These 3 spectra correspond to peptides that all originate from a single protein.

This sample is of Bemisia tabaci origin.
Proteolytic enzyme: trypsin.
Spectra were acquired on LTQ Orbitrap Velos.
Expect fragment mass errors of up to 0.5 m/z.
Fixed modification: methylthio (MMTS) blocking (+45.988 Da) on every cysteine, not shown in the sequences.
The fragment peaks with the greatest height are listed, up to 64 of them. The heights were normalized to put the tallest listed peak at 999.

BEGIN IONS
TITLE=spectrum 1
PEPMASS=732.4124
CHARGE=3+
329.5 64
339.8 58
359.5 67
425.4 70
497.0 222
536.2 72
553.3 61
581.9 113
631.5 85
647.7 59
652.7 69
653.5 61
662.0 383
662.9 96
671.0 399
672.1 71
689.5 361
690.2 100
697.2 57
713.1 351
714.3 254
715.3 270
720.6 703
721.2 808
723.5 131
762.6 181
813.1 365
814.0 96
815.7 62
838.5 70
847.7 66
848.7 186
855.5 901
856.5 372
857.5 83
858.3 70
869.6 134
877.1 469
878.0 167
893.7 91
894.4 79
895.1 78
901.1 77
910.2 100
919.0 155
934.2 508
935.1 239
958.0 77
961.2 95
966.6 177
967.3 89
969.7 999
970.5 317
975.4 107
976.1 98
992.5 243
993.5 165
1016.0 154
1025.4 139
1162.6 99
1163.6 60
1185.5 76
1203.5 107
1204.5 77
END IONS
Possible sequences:
  EKANGATVYVGIHPSNVVIVK	near certain
Matched peaks:
969.7: y19²⁺
855.5: y8
934.2: b9 or y18²⁺
877.1: y17²⁺
671.0: b13²⁺ or y6
856.5: y8 13C
813.1: y15²⁺
689.5: y20³⁺
713.1: y13²⁺
992.5: y9
497.0: y9²⁺
848.7: y16²⁺
762.6: y14²⁺ or b15²⁺
966.6: b19-H2O²⁺
993.5: y9 13C
919.0: b18²⁺
1016.0: b20-H2O²⁺
869.6: b17²⁺
581.9: y11²⁺
1203.5: b12
975.4: b19²⁺ or y9-NH3
1162.6: y11
631.5: y12²⁺
1204.5: b12 13C
1185.5: b12-H2O
838.5: y8-NH3
553.3: y10²⁺
1163.6: y11 13C

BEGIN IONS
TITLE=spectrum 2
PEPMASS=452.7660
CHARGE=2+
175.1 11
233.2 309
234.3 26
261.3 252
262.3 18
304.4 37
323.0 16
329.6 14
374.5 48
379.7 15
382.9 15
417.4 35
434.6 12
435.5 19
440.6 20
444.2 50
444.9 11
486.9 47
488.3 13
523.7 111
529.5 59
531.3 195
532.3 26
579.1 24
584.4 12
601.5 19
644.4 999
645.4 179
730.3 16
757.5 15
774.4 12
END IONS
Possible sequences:
  FIINIER	near certain
Matched peaks:
644.4: y5
233.2: a2
261.3: b2
531.3: y4
645.4: y5 13C
374.5: b3
304.4: y2
417.4: y3
532.3: y4 13C

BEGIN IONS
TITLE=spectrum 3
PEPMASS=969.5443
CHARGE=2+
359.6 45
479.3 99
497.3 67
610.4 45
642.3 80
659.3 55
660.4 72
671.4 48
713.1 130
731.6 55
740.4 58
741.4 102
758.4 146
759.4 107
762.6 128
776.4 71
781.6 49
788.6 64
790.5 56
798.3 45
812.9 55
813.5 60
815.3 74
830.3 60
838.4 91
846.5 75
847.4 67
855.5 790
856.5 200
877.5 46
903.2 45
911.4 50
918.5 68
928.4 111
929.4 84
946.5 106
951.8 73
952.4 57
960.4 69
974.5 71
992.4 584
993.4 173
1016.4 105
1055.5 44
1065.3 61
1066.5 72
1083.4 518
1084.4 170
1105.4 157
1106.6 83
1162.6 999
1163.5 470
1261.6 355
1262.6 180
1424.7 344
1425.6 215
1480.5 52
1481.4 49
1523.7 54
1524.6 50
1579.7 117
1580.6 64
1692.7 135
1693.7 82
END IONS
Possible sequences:
  ANGATVYVGIHPSNVVIVK	near certain
Matched peaks:
1162.6: y11
855.5: y8
992.4: y9
1083.4: b11
1163.5: y11 13C
1261.6: y12
1424.7: y13
1425.6: y13 13C
856.5: y8 13C
1262.6: y12 13C
993.4: y9 13C
1084.4: b11 13C
1105.4: y10
758.4: y7
1692.7: b17
713.1: y13²⁺
762.6: y14²⁺
1579.7: b16
928.4: b10-H2O
946.5: b10
741.4: y7-NH3
1106.6: y10 13C
1693.7: b17 13C
815.3: b9-H2O
1066.5: b11-NH3
660.4: b7-NH3
776.4: b8
974.5: y9-H2O
960.4: parent-H2O²⁺
1580.6: b16 13C
1065.3: b11-H2O
740.4: y7-H2O
812.9: y15²⁺
659.3: b7-H2O
1523.7: y14
1480.5: b15
1524.6: y14 13C
1481.4: b15 13C
671.4: y6
1055.5: a11

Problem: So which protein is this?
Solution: KOW domain-containing protein (BEMITA_LOCUS10069, A0A9P0F6S7).

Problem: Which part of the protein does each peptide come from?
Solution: FIINIER (78-84), EKANGATVYVGIHPSNVVIVK (88-108), ANGATVYVGIHPSNVVIVK (90-108).

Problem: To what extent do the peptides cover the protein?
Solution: They account for 28 of the protein's 150 residues (19%).